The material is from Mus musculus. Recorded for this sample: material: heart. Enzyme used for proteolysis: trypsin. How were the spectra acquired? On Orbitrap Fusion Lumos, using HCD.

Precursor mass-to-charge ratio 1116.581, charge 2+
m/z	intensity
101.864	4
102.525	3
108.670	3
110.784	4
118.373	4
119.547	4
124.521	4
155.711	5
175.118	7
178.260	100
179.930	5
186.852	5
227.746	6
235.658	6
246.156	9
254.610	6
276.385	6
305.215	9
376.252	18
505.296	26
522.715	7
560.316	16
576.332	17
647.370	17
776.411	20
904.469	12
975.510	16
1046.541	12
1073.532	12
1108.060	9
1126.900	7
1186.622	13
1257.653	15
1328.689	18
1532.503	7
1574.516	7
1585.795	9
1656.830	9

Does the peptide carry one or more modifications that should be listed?
Yes, record a TMTpro tag on the N-terminus.

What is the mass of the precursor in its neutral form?
First m/z − 1.00728, then × 2: 2231.147 Da.

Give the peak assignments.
[(175.12, "y1 +R"), (246.16, "y2 +A"), (560.32, "y5 +SNI"), (1073.53, "y10"), (1186.62, "y11 +L"), (1257.65, "y12 +A"), (1328.69, "y13 +A"), (1585.80, "y15 +EQ"), (1656.83, "y16 +A"), (376.25, "b1 +[TMTpro]-A"), (505.30, "b2 +E"), (576.33, "b3 +A"), (647.37, "b4 +A"), (776.41, "b5 +E"), (904.47, "b6 +Q"), (975.51, "b7 +A"), (1046.54, "b8 +A"), (1108.06, "p-NH3^2"), (305.22, "whole tag")]

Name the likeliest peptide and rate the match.
- [TMTpro]-AEAAEQAALAANQESNIAR (99%)

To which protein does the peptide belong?
Junctophilin-2 (Jph2, Q9ET78), residues 392 to 410.

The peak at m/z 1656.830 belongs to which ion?
m/z 1656.830, ion y16, the last 16 residues (AEQAALAANQESNIAR), charge 1+.